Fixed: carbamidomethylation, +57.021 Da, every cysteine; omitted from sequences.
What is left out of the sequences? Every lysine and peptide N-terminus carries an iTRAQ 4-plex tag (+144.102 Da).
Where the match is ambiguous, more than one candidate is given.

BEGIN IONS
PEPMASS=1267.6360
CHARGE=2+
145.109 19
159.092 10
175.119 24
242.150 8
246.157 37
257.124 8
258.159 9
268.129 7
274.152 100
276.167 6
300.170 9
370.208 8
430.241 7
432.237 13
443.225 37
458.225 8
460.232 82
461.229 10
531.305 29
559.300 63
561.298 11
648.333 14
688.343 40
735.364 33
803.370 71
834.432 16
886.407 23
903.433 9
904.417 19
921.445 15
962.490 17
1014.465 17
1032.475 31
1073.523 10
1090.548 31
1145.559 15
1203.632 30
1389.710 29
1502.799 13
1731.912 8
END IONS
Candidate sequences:
1. EWVEDTQLWIQQVSSTPSTR [99%]
Calculated mass: 2533.2571 Da; Bonds covered: 17 of 19; From protein: Axonemal dynein light intermediate polypeptide 1 (Dnali1, Q8BVN8); Location: 77-96; Organism: Mus musculus; Neutral mass: 2533.257 Da; Order not fixed by the main ion series: T16-S18
Assigned peaks:
  175.119 y1+
  276.167 y2+
  561.298 y5+
  648.333 y6+
  735.364 y7+
  834.432 y8+
  962.490 y9+
  1090.548 y10+
  1203.632 y11+
  1389.710 y12+
  1502.799 y13+
  1731.912 y15+
  274.152 b1+
  460.232 b2+
  559.300 b3+
  688.343 b4+
  803.370 b5+
  904.417 b6+
  1032.475 b7+
  1145.559 b8+
  258.159 y2-H2O+
  443.225 y4-NH3+
  1073.523 y10-NH3+
  886.407 b6-H2O+
  1014.465 b7-H2O+
  246.157 a1+
  432.237 a2+
  531.305 a3+
  242.150 internal QL
  257.124 internal QQ
  300.170 internal LW
  370.208 internal IQQ
  458.225 internal DTQL
  159.092 W immonium
  145.109 intact tag

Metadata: Sample from Mus musculus. Conditions of this sample: material: sperm; itraq mix: Cmtm4 knockout and wild type. The peptides come from proteins digested with trypsin. Spectrometer: Q Exactive.